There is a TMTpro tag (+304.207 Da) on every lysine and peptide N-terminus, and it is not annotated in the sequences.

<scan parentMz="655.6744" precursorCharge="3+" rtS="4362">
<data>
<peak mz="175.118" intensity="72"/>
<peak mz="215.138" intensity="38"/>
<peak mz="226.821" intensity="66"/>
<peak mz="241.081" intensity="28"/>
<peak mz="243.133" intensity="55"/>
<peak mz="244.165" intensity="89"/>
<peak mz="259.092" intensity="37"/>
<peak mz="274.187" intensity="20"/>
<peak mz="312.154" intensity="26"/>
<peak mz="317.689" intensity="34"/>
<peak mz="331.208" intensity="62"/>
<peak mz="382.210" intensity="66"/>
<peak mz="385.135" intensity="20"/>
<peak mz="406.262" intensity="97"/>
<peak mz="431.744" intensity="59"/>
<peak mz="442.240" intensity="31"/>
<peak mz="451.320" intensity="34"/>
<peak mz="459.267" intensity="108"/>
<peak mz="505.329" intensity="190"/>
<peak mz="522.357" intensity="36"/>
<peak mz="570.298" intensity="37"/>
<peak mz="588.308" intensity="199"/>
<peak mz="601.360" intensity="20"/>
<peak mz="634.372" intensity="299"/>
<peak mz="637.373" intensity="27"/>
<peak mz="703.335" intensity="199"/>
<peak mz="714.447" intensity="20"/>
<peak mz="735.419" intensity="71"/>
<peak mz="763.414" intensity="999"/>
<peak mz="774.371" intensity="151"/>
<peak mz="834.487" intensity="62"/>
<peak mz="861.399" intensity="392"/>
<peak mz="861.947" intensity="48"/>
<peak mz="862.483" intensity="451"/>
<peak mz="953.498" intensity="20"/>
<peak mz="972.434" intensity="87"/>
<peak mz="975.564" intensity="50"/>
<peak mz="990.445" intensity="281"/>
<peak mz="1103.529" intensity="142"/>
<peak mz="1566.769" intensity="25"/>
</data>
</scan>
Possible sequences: {"TVEEVLESADEQGVR": "99%"}
Modified residues: only the fixed ones
Explained intensity: 88%
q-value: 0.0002
Protein: Ribosome maturation factor RimP (rimP, Q6MMS8)
Position in protein: 130-144
Observed mass: 1964.001 Da
Assignments:
| m/z | ion |
|---|---|
| 175.118 | y1 |
| 274.187 | y2 |
| 331.208 | y3 |
| 459.267 | y4 |
| 588.308 | y5 |
| 703.335 | y6 |
| 774.371 | y7 |
| 861.399 | y8 |
| 990.445 | y9 |
| 1103.529 | y10 |
| 406.262 | b1 |
| 505.329 | b2 |
| 634.372 | b3 |
| 763.414 | b4 |
| 862.483 | b5 |
| 975.564 | b6 |
| 442.240 | y4-NH3 |
| 570.298 | y5-H2O |
| 972.434 | y9-H2O |
| 735.419 | a4 |
| 834.487 | a5 |
| 215.138 | int LE-CO |
| 241.081 | int EE-H2O |
| 243.133 | int LE |
| 259.092 | int EE |

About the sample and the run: Organism: Bdellovibrio bacteriovorus HD100. Experimental condition: strain: HD100 and K-12 MG1655; material: cell pellet; genotype: wild type; medium: Ca/HEPES buffer. For digestion, trypsin was used. Spectra from Orbitrap Fusion Lumos.